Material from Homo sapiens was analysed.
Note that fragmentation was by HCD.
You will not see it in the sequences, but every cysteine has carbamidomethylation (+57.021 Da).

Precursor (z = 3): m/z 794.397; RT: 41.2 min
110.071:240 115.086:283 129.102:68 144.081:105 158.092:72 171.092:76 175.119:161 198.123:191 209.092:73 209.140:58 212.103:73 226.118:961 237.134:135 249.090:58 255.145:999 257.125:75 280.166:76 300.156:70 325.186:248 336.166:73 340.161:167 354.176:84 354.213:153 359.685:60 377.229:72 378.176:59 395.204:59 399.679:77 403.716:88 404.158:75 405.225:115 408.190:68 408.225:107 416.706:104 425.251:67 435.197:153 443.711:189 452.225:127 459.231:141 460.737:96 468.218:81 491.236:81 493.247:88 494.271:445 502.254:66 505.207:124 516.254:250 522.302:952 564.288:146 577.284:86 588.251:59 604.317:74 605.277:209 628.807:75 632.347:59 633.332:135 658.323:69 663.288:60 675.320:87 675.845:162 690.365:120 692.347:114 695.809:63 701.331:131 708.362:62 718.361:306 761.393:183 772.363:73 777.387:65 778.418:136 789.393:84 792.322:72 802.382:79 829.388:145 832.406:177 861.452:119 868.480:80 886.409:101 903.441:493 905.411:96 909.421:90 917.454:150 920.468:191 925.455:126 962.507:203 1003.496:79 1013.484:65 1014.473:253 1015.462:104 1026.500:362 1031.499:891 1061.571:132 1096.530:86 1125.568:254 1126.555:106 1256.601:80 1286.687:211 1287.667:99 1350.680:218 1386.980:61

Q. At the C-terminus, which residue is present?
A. The residue is valine (V).

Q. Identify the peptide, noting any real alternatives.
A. NPQQHLNAQPQVTM[+15.9949]QQPAVHV, almost certain, 99%

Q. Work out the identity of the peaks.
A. 110.071 (imm(H)); 198.123 (internal PQ-CO); 212.103 (b2); 226.118 (internal PQ); 237.134 (y2-H2O); 249.090 (internal TM[+15.9949]); 255.145 (y2); 257.125 (internal QQ); 325.186 (internal PQV); 340.161 (b3); 354.176 (internal PQQ); 354.213 (y3); 359.685 (b6 2+); 404.158 (internal M[+15.9949]QQ); 405.225 (internal PAVH); 408.190 (b7-NH3 2+); 416.706 (b7 2+); 425.251 (y4); 443.711 (b8-NH3 2+); 452.225 (b8 2+); 468.218 (b4); 491.236 (internal PQQH); 493.247 (internal QHLN); 505.207 (internal TM[+15.9949]QQ); 516.254 (b9 2+); 522.302 (y5); 577.284 (a5); 588.251 (b5-NH3); 604.317 (internal PQQHL); 605.277 (b5); 628.807 (b11 2+); 633.332 (y6-NH3); 675.845 (y12 2+); 690.365 (a6); 701.331 (b6-NH3); 718.361 (b6); 761.393 (y7-NH3); 778.418 (y7); 802.382 (b14 2+); 832.406 (b7); 861.452 (y8-CH4SO); 886.409 (b8-NH3); 903.441 (b8); 925.455 (y8); 962.507 (y9-CH4SO); 1013.484 (b9-H2O); 1026.500 (y9); 1031.499 (b9); 1061.571 (y10-CH4SO); 1125.568 (y10); 1256.601 (b11); 1286.687 (y12-CH4SO); 1350.680 (y12)

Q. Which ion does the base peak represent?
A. m/z 255.145, ion y2, the last 2 residues (HV), charge 1+.

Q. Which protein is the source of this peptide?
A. Polyadenylate-binding protein 1 (PABPC1, P11940), residues 519 to 539.

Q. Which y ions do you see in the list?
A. y2, y3, y4, y5, y7, y8, y9, y10 and y12.